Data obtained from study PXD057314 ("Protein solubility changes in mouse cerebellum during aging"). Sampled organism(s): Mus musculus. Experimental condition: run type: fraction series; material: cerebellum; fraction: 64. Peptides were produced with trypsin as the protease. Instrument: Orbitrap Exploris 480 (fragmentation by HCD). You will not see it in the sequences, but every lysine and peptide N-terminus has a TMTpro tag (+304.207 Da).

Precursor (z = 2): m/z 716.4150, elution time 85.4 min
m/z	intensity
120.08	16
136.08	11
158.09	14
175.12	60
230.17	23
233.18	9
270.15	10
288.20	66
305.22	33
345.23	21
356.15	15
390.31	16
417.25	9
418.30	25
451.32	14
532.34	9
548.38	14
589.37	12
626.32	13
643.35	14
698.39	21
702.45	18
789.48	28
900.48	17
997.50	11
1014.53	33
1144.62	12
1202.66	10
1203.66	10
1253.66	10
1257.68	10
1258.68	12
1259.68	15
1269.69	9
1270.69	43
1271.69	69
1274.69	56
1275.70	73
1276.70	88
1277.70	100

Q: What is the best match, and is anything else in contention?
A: INGLSPEEIR
Est. probability: 0.99

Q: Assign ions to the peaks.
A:
- 175.12: y1+
- 288.20: y2+
- 417.25: y3+
- 643.35: y5+
- 900.48: y8+
- 1014.53: y9+
- 418.30: b1+
- 532.34: b2+
- 589.37: b3+
- 702.45: b4+
- 789.48: b5+
- 1144.62: b8+
- 158.09: y1-NH3+
- 626.32: y5-NH3+
- 997.50: y9-NH3+
- 390.31: a1+
- 356.15: internal PEE
- 305.22: intact tag

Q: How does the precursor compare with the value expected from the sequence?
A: We calculate m/z 716.4100, so the error is +7.0 ppm.

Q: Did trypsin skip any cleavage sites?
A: None.

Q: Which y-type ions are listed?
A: y1, y2, y3, y5, y8 and y9.

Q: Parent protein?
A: Katanin p60 ATPase-containing subunit A-like 1 (Katnal1, Q8K0T4), residues 434 to 443.